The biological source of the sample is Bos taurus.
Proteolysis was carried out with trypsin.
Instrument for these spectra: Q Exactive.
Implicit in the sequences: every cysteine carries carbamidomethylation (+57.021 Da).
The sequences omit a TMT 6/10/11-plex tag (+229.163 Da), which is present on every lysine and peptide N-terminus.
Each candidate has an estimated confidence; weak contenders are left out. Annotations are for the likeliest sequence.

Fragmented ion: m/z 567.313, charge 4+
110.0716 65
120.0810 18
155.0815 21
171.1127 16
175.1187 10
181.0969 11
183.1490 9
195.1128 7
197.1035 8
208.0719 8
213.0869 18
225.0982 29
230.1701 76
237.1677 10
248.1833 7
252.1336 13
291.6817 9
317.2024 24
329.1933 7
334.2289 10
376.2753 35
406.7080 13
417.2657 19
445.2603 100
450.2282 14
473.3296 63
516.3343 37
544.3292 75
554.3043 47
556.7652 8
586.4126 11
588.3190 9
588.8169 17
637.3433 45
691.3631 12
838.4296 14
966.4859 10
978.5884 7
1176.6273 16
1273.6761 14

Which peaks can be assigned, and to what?
175.1187 (y1 +R); 329.1933 (y3 +GP); 554.3043 (y5 +PQ); 691.3631 (y6 +H); 838.4296 (y7 +F); 966.4859 (y8 +Q); 1176.6273 (y10 +PL); 588.8169 (y10^2+); 1273.6761 (y11 +P); 637.3433 (y11^2+); 317.2024 (b1 +S); 445.2603 (b2 +Q); 544.3292 (b3 +V); 417.2657 (a2); 516.3343 (a3); 155.0815 (int(PG)); 195.1128 (int(PP)); 252.1336 (int(PPG)); 110.0716 (imm. H); 120.0810 (imm. F); 230.1701 (cleaved tag)

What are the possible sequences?
SQVPPGPTPPLQFHPQGPR
Probability: 99%

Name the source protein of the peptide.
Primary amine oxidase, liver isozyme (Q29437), residues 303 to 321; number of other genes with the same peptide: 1.

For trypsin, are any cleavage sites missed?
No, none.

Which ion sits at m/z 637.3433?
The signal at m/z 637.3433 corresponds to y11^2+, namely the last 11 residues (PPLQFHPQGPR), charge 2+.